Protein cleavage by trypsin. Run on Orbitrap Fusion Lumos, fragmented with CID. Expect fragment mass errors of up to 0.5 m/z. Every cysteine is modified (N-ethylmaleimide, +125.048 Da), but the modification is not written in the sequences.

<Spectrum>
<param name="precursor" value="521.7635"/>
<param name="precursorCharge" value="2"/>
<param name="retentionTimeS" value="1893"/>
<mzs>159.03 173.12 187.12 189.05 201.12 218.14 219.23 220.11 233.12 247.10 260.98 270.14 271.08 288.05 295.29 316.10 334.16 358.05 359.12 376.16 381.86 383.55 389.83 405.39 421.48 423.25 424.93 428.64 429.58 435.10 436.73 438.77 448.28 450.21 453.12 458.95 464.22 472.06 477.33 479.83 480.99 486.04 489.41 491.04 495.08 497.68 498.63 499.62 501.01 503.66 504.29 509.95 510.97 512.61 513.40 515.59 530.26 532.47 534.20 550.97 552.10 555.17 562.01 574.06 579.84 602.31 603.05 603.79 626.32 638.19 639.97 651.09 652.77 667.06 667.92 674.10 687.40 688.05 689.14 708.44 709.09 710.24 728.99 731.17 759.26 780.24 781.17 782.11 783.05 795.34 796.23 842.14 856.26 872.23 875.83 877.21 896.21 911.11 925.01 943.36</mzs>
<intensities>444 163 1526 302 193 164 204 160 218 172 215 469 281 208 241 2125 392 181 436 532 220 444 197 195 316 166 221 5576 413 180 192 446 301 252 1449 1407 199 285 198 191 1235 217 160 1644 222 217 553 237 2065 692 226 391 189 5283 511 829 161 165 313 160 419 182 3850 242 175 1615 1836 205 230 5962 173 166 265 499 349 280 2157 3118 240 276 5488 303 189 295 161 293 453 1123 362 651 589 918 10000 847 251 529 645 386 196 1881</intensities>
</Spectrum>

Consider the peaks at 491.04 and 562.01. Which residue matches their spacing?
A residue mass of 71.04, that of alanine (A), matches the observed gap of 70.97.

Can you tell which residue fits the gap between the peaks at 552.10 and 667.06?
They sit 114.96 apart, and that matches aspartate (D) (residue mass 115.03).

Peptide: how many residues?
Peptide length = 10 residues.

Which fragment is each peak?
y4 = 376.16; y5 = 491.04; y6 = 562.01; y7 = 709.09; y8 = 856.26; y8^2 = 428.64; y9 = 943.36; b2 = 187.12; b4 = 480.99; b5 = 552.10; b6 = 667.06; b9 = 896.21; b3-H2O = 316.10; b5-H2O = 534.20; a2 = 159.03; a4 = 453.12; precursor-H2O^2 = 512.61; y7+i = 710.24

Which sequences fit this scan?
VSFFADGTAK - 99%